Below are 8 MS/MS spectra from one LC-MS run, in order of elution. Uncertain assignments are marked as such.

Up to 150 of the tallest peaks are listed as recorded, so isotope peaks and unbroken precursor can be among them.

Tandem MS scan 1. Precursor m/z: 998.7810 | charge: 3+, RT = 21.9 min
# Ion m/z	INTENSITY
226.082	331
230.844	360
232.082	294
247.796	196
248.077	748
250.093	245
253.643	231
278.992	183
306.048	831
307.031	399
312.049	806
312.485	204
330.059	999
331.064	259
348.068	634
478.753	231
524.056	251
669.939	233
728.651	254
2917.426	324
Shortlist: unassigned

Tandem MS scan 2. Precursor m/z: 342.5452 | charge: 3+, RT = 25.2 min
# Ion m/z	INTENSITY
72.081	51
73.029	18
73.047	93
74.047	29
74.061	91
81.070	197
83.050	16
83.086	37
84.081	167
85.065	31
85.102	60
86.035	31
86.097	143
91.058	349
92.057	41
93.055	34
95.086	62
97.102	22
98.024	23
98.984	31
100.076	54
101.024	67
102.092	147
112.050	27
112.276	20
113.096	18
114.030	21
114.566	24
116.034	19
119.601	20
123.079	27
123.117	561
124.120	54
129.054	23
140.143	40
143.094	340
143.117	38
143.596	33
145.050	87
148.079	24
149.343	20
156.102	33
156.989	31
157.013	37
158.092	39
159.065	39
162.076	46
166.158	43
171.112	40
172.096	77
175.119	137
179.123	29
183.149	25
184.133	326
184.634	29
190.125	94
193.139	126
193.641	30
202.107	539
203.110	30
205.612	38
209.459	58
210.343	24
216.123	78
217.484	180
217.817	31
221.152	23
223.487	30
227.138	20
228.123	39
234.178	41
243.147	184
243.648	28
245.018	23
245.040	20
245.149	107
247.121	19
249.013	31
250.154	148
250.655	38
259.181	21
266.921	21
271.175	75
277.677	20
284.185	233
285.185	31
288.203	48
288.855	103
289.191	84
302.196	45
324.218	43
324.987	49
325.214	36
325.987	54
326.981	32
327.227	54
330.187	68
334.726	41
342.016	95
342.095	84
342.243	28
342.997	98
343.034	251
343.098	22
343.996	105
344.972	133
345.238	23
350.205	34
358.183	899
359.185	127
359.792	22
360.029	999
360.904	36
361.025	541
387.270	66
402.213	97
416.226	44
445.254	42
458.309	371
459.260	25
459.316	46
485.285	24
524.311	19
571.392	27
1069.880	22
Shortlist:
* RSNPLAVLR (prob. 99%)
Formula: C44H80N16O12
Calculated monoisotopic mass: 1024.6142 Da
Intensity explained: 19%
Backbone bonds with an ion: 6 of 8
Annotation:
- immonium V, 72.081
- immonium L/I, 86.097
- y1-NH3, 158.092
- y1, 175.119
- y6^3, 223.487
- b4^2, 228.123
- y2-NH3, 271.175
- y2, 288.203
- a3, 330.187
- y6^2, 334.726
- b3, 358.183
- b3+i, 359.185
- y3, 387.270
- y4, 458.309
- y4+i, 459.316
- y5, 571.392

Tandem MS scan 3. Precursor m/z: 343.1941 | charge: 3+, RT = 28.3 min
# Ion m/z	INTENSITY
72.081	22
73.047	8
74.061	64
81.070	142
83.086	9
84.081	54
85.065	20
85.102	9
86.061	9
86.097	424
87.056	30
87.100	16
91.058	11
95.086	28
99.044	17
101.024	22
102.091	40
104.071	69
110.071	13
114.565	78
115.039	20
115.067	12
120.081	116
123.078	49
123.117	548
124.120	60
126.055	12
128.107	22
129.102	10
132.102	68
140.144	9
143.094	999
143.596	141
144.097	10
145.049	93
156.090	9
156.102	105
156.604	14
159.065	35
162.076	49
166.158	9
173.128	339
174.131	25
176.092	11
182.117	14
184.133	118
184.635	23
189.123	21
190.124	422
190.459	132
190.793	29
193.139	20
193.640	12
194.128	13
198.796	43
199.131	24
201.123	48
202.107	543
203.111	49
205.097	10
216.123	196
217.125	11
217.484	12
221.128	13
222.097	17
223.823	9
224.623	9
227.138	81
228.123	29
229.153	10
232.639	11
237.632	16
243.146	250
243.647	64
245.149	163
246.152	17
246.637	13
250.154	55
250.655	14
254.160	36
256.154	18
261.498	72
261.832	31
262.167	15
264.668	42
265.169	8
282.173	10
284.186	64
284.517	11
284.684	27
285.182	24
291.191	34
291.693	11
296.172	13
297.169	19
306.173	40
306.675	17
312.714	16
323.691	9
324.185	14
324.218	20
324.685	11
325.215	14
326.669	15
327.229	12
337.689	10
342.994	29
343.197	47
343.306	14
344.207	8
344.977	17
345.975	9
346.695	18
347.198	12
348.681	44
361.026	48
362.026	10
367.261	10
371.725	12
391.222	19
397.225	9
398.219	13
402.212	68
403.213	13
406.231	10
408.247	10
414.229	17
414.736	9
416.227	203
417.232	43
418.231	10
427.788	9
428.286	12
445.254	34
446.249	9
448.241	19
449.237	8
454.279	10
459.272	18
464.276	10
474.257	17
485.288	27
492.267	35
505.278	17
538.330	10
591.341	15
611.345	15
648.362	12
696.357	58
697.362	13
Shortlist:
* SLPRHTFGL (prob. 95%)
Formula: C47H74N14O12
Calculated monoisotopic mass: 1026.5611 Da
Intensity explained: 16%
Backbone bonds with an ion: 6 of 8
Annotation:
- immonium T, 74.061
- immonium L/I, 86.097
- immonium L/I+i, 87.100
- immonium H, 110.071
- immonium F, 120.081
- y1, 132.102
- a2, 173.128
- a2+i, 174.131
- y2, 189.123
- b2, 201.123
- b5^2, 296.172
- b6-H2O^2, 337.689
- parent^3, 343.197
- b6^2, 346.695
- b6^2+i, 347.198
- y7^2, 414.229
- b4, 454.279
- b5, 591.341

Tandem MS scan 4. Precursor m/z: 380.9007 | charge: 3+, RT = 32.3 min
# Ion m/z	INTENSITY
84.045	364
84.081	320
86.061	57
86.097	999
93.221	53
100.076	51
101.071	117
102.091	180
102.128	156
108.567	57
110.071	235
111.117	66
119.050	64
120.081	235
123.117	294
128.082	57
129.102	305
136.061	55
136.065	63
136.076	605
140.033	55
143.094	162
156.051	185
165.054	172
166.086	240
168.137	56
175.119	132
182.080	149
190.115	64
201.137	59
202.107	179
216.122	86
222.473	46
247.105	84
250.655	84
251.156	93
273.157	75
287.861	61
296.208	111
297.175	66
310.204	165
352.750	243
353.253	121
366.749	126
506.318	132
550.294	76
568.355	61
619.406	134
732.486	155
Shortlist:
* VLRHLIVQY (prob. 98%)
Formula: C54H89N15O12
Calculated monoisotopic mass: 1139.6815 Da
Intensity explained: 41%
Backbone bonds with an ion: 4 of 8
Annotation:
- immonium Q-NH3, 84.045
- immonium L/I, 86.097
- immonium Q, 101.071
- immonium H, 110.071
- immonium Y, 136.076
- y1, 182.080
- b5^2, 310.204
- b6^2, 366.749
- b4, 506.318
- b5, 619.406
- b6, 732.486

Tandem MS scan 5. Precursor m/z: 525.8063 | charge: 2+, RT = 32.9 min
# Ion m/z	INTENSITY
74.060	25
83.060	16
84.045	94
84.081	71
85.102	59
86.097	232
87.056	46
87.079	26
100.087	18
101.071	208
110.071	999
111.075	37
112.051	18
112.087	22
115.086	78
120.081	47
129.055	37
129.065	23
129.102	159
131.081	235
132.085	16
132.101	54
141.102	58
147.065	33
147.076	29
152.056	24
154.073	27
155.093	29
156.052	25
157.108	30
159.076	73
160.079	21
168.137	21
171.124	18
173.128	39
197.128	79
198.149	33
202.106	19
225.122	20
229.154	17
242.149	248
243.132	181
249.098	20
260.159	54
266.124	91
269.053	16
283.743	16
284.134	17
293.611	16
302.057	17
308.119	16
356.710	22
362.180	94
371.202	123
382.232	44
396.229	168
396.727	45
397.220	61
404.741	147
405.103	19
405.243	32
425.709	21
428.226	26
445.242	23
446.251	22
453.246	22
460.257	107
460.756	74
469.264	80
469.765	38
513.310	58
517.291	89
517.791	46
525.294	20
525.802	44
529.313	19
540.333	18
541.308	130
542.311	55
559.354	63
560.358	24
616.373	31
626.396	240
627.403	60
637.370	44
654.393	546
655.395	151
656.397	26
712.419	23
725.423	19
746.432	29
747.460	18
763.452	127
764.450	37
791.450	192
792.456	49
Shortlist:
* RVDGLLHQL (prob. 95%)
Formula: C46H79N15O13
Calculated monoisotopic mass: 1049.5982 Da
Intensity explained: 66%
Backbone bonds with an ion: 6 of 8
Annotation:
- immonium Q-NH3, 84.045
- immonium L/I, 86.097
- immonium Q, 101.071
- immonium H, 110.071
- immonium H+i, 111.075
- immonium R-NH3, 112.087
- y1, 132.101
- y2-H2O, 242.149
- y2-NH3, 243.132
- y2, 260.159
- internal HQ, 266.124
- b3, 371.202
- b7^2, 396.229
- b7^2+i, 396.727
- y3, 397.220
- b4, 428.226
- b8^2, 460.257
- b8^2+i, 460.756
- a5, 513.310
- parent-NH3^2, 517.291
- parent-NH3^2+i, 517.791
- parent^2, 525.802
- b5, 541.308
- b5+i, 542.311
- a6, 626.396
- a6+i, 627.403
- b6-NH3, 637.370
- b6, 654.393
- b6+i, 655.395
- b6+2i, 656.397
- a7, 763.452
- a7+i, 764.450
- b7, 791.450
- b7+i, 792.456

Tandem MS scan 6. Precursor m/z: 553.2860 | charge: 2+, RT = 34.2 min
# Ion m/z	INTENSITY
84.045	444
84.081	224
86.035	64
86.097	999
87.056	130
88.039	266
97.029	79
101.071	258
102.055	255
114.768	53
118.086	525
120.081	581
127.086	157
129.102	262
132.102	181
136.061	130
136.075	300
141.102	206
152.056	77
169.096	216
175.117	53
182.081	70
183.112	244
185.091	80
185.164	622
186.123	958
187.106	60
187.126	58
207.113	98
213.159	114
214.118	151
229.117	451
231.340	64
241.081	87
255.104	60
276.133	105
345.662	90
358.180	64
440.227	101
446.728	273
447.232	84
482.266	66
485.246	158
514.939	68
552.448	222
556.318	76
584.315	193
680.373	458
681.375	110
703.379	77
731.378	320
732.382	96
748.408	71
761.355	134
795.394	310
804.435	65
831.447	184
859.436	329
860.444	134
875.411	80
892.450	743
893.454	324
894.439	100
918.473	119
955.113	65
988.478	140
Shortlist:
* NVDRVFQEV (prob. 95%)
Formula: C48H76N14O16
Calculated monoisotopic mass: 1104.5564 Da
Intensity explained: 52%
Backbone bonds with an ion: 6 of 8
Annotation:
- immonium E-H2O, 84.045
- a1, 87.056
- immonium D, 88.039
- immonium Q, 101.071
- immonium E, 102.055
- y1, 118.086
- immonium F, 120.081
- a2, 186.123
- a2+i, 187.126
- b2, 214.118
- y2-H2O, 229.117
- y7^2, 446.728
- y7^2+i, 447.232
- b4, 485.246
- a5, 556.318
- b5, 584.315
- b6, 731.378
- b6+i, 732.382
- a7, 831.447
- b7, 859.436
- b7+i, 860.444
- y7-NH3, 875.411
- y7, 892.450
- y7+i, 893.454
- b8, 988.478

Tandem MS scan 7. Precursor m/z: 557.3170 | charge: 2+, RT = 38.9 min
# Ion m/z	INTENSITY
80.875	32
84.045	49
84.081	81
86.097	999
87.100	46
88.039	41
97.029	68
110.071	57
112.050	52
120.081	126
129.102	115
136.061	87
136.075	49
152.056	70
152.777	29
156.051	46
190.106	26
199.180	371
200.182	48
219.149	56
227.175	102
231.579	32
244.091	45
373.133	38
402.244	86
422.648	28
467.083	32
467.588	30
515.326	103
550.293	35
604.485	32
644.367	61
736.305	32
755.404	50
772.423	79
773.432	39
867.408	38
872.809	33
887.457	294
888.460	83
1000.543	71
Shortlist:
* LLDQEINRL (prob. 95%)
Formula: C48H84N14O16
Calculated monoisotopic mass: 1112.6190 Da
Intensity explained: 69%
Backbone bonds with an ion: 6 of 8
Annotation:
- immonium E-H2O, 84.045
- immonium L/I, 86.097
- immonium L/I+i, 87.100
- immonium D, 88.039
- a2, 199.180
- a2+i, 200.182
- b2, 227.175
- internal DQ, 244.091
- internal DQE, 373.133
- y3, 402.244
- y4, 515.326
- y5, 644.367
- y6-NH3, 755.404
- y6, 772.423
- y6+i, 773.432
- y7, 887.457
- y7+i, 888.460
- y8, 1000.543

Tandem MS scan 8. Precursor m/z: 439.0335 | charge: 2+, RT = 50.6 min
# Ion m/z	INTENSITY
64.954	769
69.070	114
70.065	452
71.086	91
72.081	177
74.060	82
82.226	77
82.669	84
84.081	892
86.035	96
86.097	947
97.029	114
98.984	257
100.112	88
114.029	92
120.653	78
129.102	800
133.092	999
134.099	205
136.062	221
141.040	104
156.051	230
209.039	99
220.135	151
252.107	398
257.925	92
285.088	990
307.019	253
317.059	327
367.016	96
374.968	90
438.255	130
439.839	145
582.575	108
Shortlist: not identified

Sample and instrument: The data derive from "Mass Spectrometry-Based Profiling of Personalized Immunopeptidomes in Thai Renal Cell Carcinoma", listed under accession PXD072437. Sampled organism(s): Homo sapiens. The peptides were not produced by a protease digestion step. Acquisition instrument: Q Exactive HF.